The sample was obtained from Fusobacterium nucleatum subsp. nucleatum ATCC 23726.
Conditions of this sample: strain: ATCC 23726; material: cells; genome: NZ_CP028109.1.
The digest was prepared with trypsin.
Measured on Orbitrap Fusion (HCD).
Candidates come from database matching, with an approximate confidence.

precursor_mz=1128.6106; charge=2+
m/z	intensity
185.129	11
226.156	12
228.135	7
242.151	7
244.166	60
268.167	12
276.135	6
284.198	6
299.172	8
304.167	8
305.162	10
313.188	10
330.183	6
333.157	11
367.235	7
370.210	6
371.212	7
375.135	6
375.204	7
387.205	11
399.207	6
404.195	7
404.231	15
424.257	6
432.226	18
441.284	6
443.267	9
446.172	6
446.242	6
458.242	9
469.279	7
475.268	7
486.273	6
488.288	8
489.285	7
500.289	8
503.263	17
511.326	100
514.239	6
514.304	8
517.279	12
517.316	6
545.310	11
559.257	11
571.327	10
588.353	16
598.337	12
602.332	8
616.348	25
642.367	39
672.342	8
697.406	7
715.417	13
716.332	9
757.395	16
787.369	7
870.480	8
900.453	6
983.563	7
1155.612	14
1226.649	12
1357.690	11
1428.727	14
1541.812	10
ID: LAVGAGFVIAMAGDIIDMPGLPK (99%)
Elemental formula: C103H170N24O28S2
Monoisotopic mass: 2255.2058 Da
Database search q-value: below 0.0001
Protein: Formate--tetrahydrofolate ligase (fhs, Q8RHF4)
Position in protein: 503-525
Organism: Fusobacterium nucleatum
Annotation:
  511.326 y5
  244.166 y2
  642.367 y6
  616.348 b7
  588.353 a7
  757.395 y7
  1155.612 y11
  1428.727 y14
  715.417 b8
  598.337 b7-H2O
  226.156 y2-H2O
  1226.649 y12
  268.167 internal PGL
  387.205 internal IAMA
  333.157 internal GAGF
  185.129 b2
  1357.690 y13
  1541.812 y15
  304.167 internal GFV
  299.172 internal AVGA
  870.480 y8
  228.135 internal AVG
  697.406 b8-H2O
  983.563 y9
  375.204 internal AGFV
  469.279 b6
  276.135 internal AGF
  399.207 internal MPGL
  441.284 a6
  375.135 internal MAGD
  284.198 b3